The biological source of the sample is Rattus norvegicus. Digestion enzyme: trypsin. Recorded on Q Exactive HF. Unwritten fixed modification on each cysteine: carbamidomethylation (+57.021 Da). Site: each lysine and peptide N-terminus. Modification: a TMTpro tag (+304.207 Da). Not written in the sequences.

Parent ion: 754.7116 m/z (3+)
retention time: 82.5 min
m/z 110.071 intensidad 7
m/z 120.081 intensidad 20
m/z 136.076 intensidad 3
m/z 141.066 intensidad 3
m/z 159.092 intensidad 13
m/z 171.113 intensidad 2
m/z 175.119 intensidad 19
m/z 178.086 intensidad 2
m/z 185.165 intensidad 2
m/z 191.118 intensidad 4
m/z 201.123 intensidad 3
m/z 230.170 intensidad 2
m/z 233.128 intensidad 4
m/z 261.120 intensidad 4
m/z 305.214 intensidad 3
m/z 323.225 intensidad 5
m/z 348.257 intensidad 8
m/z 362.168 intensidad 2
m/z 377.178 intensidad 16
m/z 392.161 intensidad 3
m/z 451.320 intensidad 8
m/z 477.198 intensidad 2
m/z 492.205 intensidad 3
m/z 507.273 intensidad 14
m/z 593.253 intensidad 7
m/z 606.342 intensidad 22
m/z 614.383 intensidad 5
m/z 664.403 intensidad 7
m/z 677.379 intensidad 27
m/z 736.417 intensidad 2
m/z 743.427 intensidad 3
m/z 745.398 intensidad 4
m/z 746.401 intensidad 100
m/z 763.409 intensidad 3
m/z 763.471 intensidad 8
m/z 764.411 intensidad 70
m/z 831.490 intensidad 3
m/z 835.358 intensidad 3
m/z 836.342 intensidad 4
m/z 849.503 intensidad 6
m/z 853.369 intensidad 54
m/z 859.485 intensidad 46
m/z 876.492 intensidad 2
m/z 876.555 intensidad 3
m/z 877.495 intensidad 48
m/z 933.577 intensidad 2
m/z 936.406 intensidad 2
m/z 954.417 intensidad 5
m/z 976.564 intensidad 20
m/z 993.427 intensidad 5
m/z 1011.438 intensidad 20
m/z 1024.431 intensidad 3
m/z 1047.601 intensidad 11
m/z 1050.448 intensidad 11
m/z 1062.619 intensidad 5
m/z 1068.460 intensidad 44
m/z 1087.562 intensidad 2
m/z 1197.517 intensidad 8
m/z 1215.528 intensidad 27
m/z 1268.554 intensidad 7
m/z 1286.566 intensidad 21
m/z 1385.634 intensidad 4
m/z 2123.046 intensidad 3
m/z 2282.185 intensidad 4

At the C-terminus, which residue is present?
R (arginine).

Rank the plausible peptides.
SDVASLVAFGGTPYTDSDR
ID confidence: 99%

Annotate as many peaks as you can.
120.081: imm(F), 136.076: imm(Y), 171.113: internal VA, 175.119: y1+, 201.123: internal SL, 305.214: cleaved tag, 377.178: y3+, 477.198: internal PYTD, 492.205: y4+, 507.273: b2+, 593.253: y5+, 606.342: b3+, 677.379: b4+, 736.417: a5+, 746.401: b5-H2O+, 764.411: b5+, 835.358: y7-H2O+, 836.342: y7-NH3+, 849.503: a6+, 853.369: y7+, 859.485: b6-H2O+, 877.495: b6+, 936.406: y8-H2O+, 954.417: y8+, 976.564: b7+, 993.427: y9-H2O+, 1011.438: y9+, 1047.601: b8+, 1050.448: y10-H2O+, 1068.460: y10+, 1197.517: y11-H2O+, 1215.528: y11+, 1268.554: y12-H2O+, 1286.566: y12+, 1385.634: y13+

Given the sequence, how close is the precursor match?
theoretical_mz=754.7118; error=-0.3 ppm.